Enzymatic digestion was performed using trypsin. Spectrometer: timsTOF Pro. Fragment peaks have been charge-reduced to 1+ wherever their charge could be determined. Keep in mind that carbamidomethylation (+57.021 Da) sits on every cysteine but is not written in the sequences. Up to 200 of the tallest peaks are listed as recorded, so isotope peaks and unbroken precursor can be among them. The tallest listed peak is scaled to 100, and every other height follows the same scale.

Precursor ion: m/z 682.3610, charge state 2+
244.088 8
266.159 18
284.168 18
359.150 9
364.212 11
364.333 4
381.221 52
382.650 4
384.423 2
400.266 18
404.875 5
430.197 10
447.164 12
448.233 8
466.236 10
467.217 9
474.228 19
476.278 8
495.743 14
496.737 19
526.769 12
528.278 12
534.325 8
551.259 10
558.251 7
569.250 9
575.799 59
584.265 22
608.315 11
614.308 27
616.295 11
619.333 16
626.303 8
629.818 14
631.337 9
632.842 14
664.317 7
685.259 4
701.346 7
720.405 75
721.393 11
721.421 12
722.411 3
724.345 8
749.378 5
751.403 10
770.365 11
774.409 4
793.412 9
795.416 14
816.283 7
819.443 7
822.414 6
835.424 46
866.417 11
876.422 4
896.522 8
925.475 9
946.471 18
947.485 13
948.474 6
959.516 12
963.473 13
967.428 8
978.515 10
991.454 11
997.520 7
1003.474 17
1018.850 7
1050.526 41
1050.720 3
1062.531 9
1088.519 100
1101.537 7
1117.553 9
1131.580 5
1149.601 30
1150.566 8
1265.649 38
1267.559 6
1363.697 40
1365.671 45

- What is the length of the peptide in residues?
  It has 12 residues.

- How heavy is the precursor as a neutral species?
  Neutral mass = 2 × (m/z − 1.00728) = 1362.707 Da.

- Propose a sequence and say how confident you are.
  TIVSQDPELPHK 99%

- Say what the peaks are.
  y2-18 (266.16), y2 (284.17), y3 (381.22), b6-18 (626.30), y6 (720.41), b7-17 (724.35), y7 (835.42), y8-17 (946.47), y8 (963.47), y9 (1050.53), b10-18 (1062.53), y10-18 (1131.58), y10 (1149.60)